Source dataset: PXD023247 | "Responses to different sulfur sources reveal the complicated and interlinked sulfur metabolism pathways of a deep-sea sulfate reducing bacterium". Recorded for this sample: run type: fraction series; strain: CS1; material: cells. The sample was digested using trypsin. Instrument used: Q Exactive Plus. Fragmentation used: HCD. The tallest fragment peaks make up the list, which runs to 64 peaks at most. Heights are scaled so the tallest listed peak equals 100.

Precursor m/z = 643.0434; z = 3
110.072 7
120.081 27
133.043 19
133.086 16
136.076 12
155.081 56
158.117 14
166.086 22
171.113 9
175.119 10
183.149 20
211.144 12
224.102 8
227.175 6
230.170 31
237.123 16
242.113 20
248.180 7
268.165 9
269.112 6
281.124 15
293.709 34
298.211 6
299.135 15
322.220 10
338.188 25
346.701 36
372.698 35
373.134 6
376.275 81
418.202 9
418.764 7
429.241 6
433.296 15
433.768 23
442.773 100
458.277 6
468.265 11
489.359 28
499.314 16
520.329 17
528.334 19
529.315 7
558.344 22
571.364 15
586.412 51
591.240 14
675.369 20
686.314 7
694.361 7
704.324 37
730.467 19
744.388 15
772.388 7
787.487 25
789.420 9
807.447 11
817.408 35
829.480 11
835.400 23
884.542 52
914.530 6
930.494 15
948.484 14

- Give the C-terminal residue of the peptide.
  Residue: lysine (K).

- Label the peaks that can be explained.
    442.773 y7^2
  376.275 y1
  155.081 int(PG)
  884.542 y7
  586.412 y3
  704.324 b7
  817.408 b8
  293.709 y3^2
  230.170 tag ion
  489.359 y2
  120.081 immonium F
  787.487 y6
  433.768 y7-H2O^2
  183.149 int(LP-CO)
  242.113 int(PGS)
  730.467 y5
  499.314 y8^2
  930.494 b9
  299.135 int(PGSG)
  211.144 int(LP)
  322.220 y4^2
  171.113 b2
  268.165 int(LPG)
  224.102 int(PGS-H2O)
  686.314 b7-H2O
  298.211 int(AII)
  373.134 int(GGEE)
  227.175 int(II)

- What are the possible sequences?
  1. IGGEEFAIILPGSGPLK[+229.1629] (99%)